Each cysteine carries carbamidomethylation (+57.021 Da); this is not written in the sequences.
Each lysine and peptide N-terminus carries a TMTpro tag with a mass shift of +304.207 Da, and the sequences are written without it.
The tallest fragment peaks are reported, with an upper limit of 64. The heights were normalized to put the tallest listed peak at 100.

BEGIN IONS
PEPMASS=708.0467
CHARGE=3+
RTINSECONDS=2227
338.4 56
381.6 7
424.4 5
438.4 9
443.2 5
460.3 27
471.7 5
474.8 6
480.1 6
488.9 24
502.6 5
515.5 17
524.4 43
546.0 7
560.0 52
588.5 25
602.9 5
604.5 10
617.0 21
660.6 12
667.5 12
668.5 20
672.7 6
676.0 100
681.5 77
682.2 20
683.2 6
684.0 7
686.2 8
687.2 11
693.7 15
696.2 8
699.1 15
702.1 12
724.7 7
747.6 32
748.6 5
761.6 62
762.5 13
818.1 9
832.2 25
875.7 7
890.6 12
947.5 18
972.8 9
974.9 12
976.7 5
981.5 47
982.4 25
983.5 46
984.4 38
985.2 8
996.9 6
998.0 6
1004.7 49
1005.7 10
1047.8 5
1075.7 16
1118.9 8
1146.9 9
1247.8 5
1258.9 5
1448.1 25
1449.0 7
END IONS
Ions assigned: 460.3 (y4) | 761.6 (y7) | 890.6 (y8) | 947.5 (y9) | 1004.7 (y10) | 1075.7 (y11) | 1146.9 (y12) | 1247.8 (y13) | 1448.1 (y15) | 724.7 (y15^2+) | 338.4 (b3^2+) | 875.7 (b5) | 438.4 (b5^2+) | 976.7 (b6) | 488.9 (b6^2+) | 1047.8 (b7) | 524.4 (b7^2+) | 1118.9 (b8) | 560.0 (b8^2+) | 588.5 (b9^2+) | 617.0 (b10^2+) | 832.2 (b14^2+) | 974.9 (b17^2+) | 1005.7 (y10 13C) | 1449.0 (y15 13C)
Top hit: RVDSITAAGGEGPFPTSR 99%
Molecular formula: C85[13C]7H149N25[15N]2O30; Calculated monoisotopic mass: 2121.1139 Da; Bond coverage: 10 of 17; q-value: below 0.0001; From protein: Microtubule cross-linking factor 1 (MTCL1, Q9Y4B5); Protein's organism: Homo sapiens; Order not fixed by the main ion series: R1-D3, S4-I5, G12-F14, P15-S17

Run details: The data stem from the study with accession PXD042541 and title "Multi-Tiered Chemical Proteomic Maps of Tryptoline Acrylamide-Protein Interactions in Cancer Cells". The analysed material came from Homo sapiens. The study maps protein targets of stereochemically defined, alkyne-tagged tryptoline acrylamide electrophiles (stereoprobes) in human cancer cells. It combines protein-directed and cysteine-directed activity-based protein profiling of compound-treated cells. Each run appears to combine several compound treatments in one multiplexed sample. Proteins were subjected to digestion with trypsin. Fragmentation: CID. The fragment scans are low resolution (about ±0.5 m/z).